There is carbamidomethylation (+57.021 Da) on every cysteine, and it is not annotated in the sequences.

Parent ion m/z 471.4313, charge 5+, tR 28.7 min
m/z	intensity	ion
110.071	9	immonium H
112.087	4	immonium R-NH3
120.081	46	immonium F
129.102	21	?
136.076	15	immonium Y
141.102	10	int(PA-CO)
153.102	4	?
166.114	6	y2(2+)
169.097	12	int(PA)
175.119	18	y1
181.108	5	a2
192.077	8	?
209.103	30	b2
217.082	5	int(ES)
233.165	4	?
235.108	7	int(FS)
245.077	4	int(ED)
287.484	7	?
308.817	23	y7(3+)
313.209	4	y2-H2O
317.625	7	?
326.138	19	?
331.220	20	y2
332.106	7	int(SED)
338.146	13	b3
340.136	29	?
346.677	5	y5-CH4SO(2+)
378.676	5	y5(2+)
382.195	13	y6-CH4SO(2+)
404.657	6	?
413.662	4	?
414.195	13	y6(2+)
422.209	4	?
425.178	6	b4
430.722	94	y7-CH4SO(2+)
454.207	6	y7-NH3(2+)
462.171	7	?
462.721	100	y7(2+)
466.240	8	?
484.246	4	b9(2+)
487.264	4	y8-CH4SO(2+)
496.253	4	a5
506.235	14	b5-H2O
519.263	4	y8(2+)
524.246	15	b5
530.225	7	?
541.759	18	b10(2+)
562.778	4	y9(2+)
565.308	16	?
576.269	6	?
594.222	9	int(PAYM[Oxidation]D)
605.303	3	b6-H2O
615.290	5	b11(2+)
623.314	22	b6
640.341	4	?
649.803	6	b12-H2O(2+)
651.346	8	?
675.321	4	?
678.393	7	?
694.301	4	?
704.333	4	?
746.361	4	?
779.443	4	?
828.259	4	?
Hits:
- AHESVVKSEDFSLPAYM[Oxidation]DRR [confident]
Modifications: oxidation on M17
Formula: C101H157N29O34S
Precursor error: +1.4 ppm
Bond coverage: 14 of 19
Source protein: Cytochrome c oxidase subunit 4 isoform 1, mitochondrial (COX4I1, P13073)
Residues: 23-42
Precursor neutral mass: 2352.120 Da
Residues whose order the peaks leave open: A1-H2, K7-E9, Y16-D18

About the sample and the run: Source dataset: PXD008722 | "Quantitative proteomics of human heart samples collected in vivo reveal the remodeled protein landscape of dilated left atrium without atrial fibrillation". Source species: Homo sapiens. Experimental condition: material: right atrium biopsy; clinical group: mitral valve regurgitation; fraction: 6. Peptides were generated by digestion with trypsin. The mass spectrometer used was Q Exactive, with HCD as the fragmentation method.